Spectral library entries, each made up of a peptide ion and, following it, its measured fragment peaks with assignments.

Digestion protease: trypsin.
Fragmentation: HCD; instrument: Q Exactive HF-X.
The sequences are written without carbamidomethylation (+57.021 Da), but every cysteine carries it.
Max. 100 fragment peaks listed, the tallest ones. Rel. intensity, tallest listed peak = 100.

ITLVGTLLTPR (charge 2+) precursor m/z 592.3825
110.07	2	?
120.08	3	?
129.07	2	?
129.10	8	?
130.09	2	?
142.12	2	?
147.11	3	?
157.10	2	?
157.14	5	?
169.14	1	?
175.12	18	y1
185.13	4	?
185.17	7	?
186.09	3	?
187.15	9	a2
197.13	9	b2-H2O
200.14	4	?
201.13	2	?
213.16	4	?
215.14	10	b2
225.10	2	?
228.14	6	?
231.12	9	?
242.15	6	?
246.16	13	?
255.15	1	y2-NH3
259.11	4	?
265.19	1	?
270.18	2	int. LVG
272.18	2	y2
292.17	5	?
292.67	6	?
300.94	9	?
310.22	14	b3-H2O
313.23	4	?
328.23	4	b3
341.22	2	?
341.71	3	?
342.21	4	y6-NH3^2
344.20	14	?
366.19	2	?
370.22	11	?
370.72	19	y7-NH3^2
372.14	2	?
372.20	68	?
372.25	2	?
383.22	17	?
396.73	1	?
399.30	1	?
405.74	14	?
406.24	31	?
406.30	2	?
415.24	3	?
416.24	3	?
418.99	2	?
443.23	32	?
453.23	3	?
462.28	3	?
462.78	11	?
470.18	2	?
470.25	58	?
471.33	2	?
486.31	5	y4
500.17	1	?
500.26	43	?
501.35	2	?
565.32	3	?
566.32	5	?
571.33	5	?
573.33	2	?
582.83	5	?
583.34	79	?
584.34	79	?
599.31	5	?
599.41	2	?
600.33	9	?
629.33	2	?
676.31	1	?
682.41	15	?
683.41	22	y6-NH3
700.44	5	y6
713.43	2	?
722.42	4	?
723.41	4	?
735.85	2	?
739.43	62	?
740.43	100	y7-NH3
757.47	30	y7
793.46	2	?
794.45	2	?
810.47	28	?
811.47	59	?
825.45	2	?
838.52	1	y8-H2O
843.47	2	?
856.54	14	y8
924.56	4	?
969.62	8	y9
970.61	5	?
1070.66	3	y10
P(correct): 99%

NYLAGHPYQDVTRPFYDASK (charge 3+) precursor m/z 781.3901
104.05	4	?
110.07	21	imm(H)
129.10	22	y1-H2O
130.09	12	y1-NH3
136.08	23	imm(Y)
146.06	4	?
147.11	23	y1
167.09	7	int. GH-CO
175.12	3	?
178.06	4	?
183.12	4	int. VT-H2O
195.09	15	int. GH
201.13	16	int. VT
216.14	7	y2-H2O
229.12	12	?
233.10	10	?
233.13	5	int. PY-CO
234.15	21	y2
235.12	5	int. HP
238.13	3	?
243.14	3	?
249.16	6	int. YL-CO
250.12	100	a2
261.09	4	b2-NH3
261.13	3	int. PY
266.13	17	int. AGH
277.16	4	int. YL
278.12	67	b2
305.19	34	y3
321.68	17	?
324.20	3	?
342.21	5	?
351.22	10	?
370.16	3	?
373.19	5	b3-H2O
374.18	5	b3-NH3
379.21	13	int. LAGH
391.20	52	b3
420.21	5	y4
462.24	6	b4
474.24	3	?
483.24	4	?
504.21	4	int. PYQD
519.27	3	b5
545.30	8	?
546.29	3	?
583.28	4	y5
592.32	14	y10^2
608.97	4	?
611.30	3	?
627.65	3	?
628.33	18	a6
639.30	3	b6-NH3
642.35	51	?
651.32	10	y17^3
656.32	22	b6
689.02	20	y18^3
692.84	3	?
713.86	4	y12^2
743.37	7	y19^3
747.04	4	?
747.36	3	?
758.38	3	b13^2
764.35	5	?
770.37	6	?
775.72	11	prec-NH3^3
795.39	5	y13^2
814.39	3	?
824.39	5	?
827.41	9	y7
834.92	5	y14-H2O^2
835.42	6	y14-H2O^2 isotope
843.92	86	y14^2
860.43	6	?
880.94	5	?
903.44	10	y15-H2O^2
912.45	14	y15^2
916.45	3	b8
929.42	4	?
940.96	28	y16^2
962.47	3	?
967.49	4	?
967.97	6	y17-NH3^2
976.48	49	y17^2
981.48	8	?
1019.49	16	b17^2
1033.02	29	y18^2
1055.01	8	b18^2
1084.55	5	y9
1090.01	4	b19-NH3^2
1098.54	4	?
1159.54	4	b10
1160.53	3	?
1183.63	5	y10
1298.65	4	y11
1299.63	3	?
1382.66	9	?
1453.71	4	?
1589.77	4	y13
1686.83	14	y14
P(correct): 99%

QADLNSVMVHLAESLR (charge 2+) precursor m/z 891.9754
101.07	5	a1
120.08	6	?
129.10	5	?
133.09	3	?
155.08	5	?
159.09	12	?
166.09	2	?
169.06	3	?
172.11	8	a2
175.12	14	y1
182.10	3	b2-H2O
183.08	3	b2-NH3
186.09	5	?
199.11	4	?
200.11	12	b2
202.09	3	int. NS
227.11	11	?
228.14	4	int. LN
229.12	3	int. DL
284.13	3	?
288.21	4	y2
297.12	8	b3-H2O
298.11	5	b3-NH3
300.93	7	?
315.13	21	b3
343.17	3	int. DLN
343.21	10	?
374.18	5	?
375.24	18	y3
383.20	9	?
400.23	6	a4
410.21	5	b4-H2O
411.19	7	b4-NH3
428.22	8	b4
504.29	8	y4
524.25	5	b5-H2O
525.24	9	b5-NH3
542.26	5	b5
548.25	3	?
550.26	3	?
575.32	24	y5
594.26	11	?
611.28	5	b6-H2O
612.27	10	b6-NH3
621.35	5	y11^2
629.30	4	b6
648.31	3	?
678.37	7	y12^2
688.41	20	y6
693.33	11	?
694.32	3	?
710.36	4	b7-H2O
711.34	6	b7-NH3
728.36	4	b7
734.91	12	y13^2
789.94	3	?
792.43	10	y14^2
798.94	8	?
822.50	2	?
825.47	55	y7
827.94	5	y15^2
835.41	3	?
842.38	5	b8-NH3
873.96	3	?
874.46	14	?
874.95	18	?
882.97	59	prec-H2O^2
883.46	100	prec-NH3^2
924.54	26	y8
936.53	3	?
937.53	7	?
941.45	3	b9-NH3
944.53	3	?
991.50	3	?
1048.52	7	?
1049.54	3	?
1050.60	4	?
1055.58	59	y9
1057.61	3	?
1078.51	5	b10-NH3
1095.54	4	b10
1099.51	6	?
1100.53	3	?
1128.67	6	?
1151.66	6	?
1154.65	21	y10
1191.62	3	?
1208.63	3	b11
1214.64	2	?
1222.69	4	?
1223.71	6	?
1224.68	3	?
1234.60	2	?
1241.68	28	y11
1355.73	23	y12
1369.76	3	?
1370.78	6	?
1468.83	6	?
1583.84	6	y14
1596.85	5	?
P(correct): 99%

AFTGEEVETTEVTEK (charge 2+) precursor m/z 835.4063
102.06	7	imm(E)
104.05	4	?
110.07	4	?
120.08	46	imm(F)
129.10	13	y1-H2O
130.09	7	y1-NH3
136.08	5	?
141.07	4	int. TG-H2O
147.11	19	y1
159.08	21	int. TG
187.07	11	int. GE
187.11	6	?
190.07	4	?
191.12	86	a2
201.09	6	?
201.13	4	int. VT
216.92	4	?
219.12	86	b2
221.13	4	int. FT-CO
229.12	5	int. EV
249.13	9	int. FT
258.15	6	y2-H2O
259.09	11	int. EE
270.11	8	int. TGE-H2O
274.16	5	?
275.14	7	?
276.16	12	y2
288.12	34	int. TGE
300.93	10	?
306.11	4	?
316.12	15	int. GEE
320.16	31	b3
331.18	4	?
358.17	4	int. EEV
359.17	15	?
360.18	4	y3-NH3
373.21	7	?
377.21	48	y3
399.16	12	?
401.07	16	?
415.19	5	int. GEEV
417.17	29	int. TGEE
417.82	6	?
417.88	4	?
435.19	5	int. FTGE
437.22	5	?
460.23	6	y8-NH3^2
461.21	7	?
470.21	6	?
476.28	26	y4
478.24	9	a5
488.22	19	b5-H2O
489.23	6	?
498.23	7	?
506.23	14	b5
516.23	11	?
542.26	5	?
560.27	7	?
590.27	6	?
605.32	14	y5
607.29	4	?
617.26	14	b6-H2O
618.28	5	?
625.32	7	?
635.27	15	b6
645.29	6	?
661.33	4	?
688.35	5	y6-H2O
689.33	7	?
706.37	26	y6
708.35	4	?
716.34	11	b7-H2O
717.34	13	y13-H2O^2
722.37	37	?
726.35	8	y13^2
734.35	6	b7
736.34	4	?
770.38	4	?
771.40	5	?
789.41	4	y7-H2O
790.88	7	y14-H2O^2
791.37	5	y14-NH3^2
793.44	5	?
807.42	54	y7
817.43	7	?
817.90	4	?
818.40	10	?
826.40	12	prec-H2O^2
826.90	17	prec-NH3^2
827.38	10	?
918.45	14	y8-H2O
936.46	100	y8
974.48	6	?
1035.53	66	y9
1146.57	11	y10-H2O
1164.58	57	y10
1293.63	18	y11
1350.64	43	y12
1433.69	4	y13-H2O
1451.69	27	y13
P(correct): 99%